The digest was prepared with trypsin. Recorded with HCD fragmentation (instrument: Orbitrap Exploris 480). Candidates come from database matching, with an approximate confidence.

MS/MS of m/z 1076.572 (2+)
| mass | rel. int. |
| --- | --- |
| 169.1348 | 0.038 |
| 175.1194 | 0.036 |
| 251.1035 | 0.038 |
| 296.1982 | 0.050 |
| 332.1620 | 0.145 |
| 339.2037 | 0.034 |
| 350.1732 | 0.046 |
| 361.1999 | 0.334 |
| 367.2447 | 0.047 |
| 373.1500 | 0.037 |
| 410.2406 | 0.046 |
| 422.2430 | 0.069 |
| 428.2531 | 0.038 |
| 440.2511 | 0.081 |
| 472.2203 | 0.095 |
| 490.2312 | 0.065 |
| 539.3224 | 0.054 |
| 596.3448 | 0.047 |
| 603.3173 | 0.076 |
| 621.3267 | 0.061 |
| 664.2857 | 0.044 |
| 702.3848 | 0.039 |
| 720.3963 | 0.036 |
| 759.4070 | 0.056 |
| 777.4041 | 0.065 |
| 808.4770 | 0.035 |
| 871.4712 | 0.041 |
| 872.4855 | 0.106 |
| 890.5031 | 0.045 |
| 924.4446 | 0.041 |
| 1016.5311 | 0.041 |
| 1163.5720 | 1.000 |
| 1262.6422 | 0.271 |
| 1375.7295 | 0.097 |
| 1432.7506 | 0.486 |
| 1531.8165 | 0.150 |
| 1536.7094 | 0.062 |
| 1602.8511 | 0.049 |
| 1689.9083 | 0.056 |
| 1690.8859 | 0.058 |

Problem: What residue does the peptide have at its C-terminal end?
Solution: Arginine, i.e. R.

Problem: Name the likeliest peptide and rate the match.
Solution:
1) YSVLSAVGLVPAAFLGMDWR [0.99]

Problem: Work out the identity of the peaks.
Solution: 1163.5720 (y10); 1432.7506 (y13); 361.1999 (y2); 1262.6422 (y11); 1531.8165 (y14); 332.1620 (b3-H2O); 872.4855 (b9-H2O); 1375.7295 (y12); 603.3173 (b6-H2O); 621.3267 (b6); 759.4070 (b8-H2O); 1602.8511 (y15); 350.1732 (b3); 890.5031 (b9); 664.2857 (y5); 924.4446 (y7); 702.3848 (b7-H2O); 251.1035 (b2); 720.3963 (b7); 175.1194 (y1); 339.2037 (int VPAA)